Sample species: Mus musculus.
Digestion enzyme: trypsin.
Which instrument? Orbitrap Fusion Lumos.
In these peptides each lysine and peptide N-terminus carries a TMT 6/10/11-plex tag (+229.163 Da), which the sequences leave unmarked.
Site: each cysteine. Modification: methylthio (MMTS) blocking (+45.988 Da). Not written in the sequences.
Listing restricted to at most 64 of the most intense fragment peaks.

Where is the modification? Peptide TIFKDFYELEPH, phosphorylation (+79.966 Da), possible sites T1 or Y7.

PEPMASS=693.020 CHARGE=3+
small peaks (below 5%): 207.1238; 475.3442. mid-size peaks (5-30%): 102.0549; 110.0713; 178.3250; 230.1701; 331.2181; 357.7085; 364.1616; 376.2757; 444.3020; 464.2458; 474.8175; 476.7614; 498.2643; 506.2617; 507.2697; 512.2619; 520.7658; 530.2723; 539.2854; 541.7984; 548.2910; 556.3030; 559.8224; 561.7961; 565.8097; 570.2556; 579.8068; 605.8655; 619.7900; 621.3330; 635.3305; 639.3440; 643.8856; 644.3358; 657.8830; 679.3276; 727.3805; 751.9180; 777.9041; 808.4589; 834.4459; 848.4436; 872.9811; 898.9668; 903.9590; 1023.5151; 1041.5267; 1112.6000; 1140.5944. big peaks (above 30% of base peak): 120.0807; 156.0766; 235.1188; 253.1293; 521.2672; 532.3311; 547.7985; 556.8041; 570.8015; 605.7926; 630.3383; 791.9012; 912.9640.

The answer is Y7, corresponding to TIFKDFY[+79.9663]ELEPH. With the modification on Y7 there is a fit to b4++ at 474.8175, b5++ at 532.3311 and b6++ at 605.8655; with it on T1 there is not.

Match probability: 0.99
Peak identities: 253.1293 [y2+]; 791.9012 [b8++]; 912.9640 [b10++]; 235.1188 [y2-H2O+]; 532.3311 [b5++]; 156.0766 [y1+]; 120.0807 [immonium F]; 230.1701 [tag ion]; 848.4436 [b9++]; 727.3805 [b7++]; 605.8655 [b6++]; 110.0713 [immonium H]; 102.0549 [immonium E]; 474.8175 [b4++]; 903.9590 [b10-H2O++]; 364.1616 [y3-H2O+]; 444.3020 [b2+]; 331.2181 [b1+]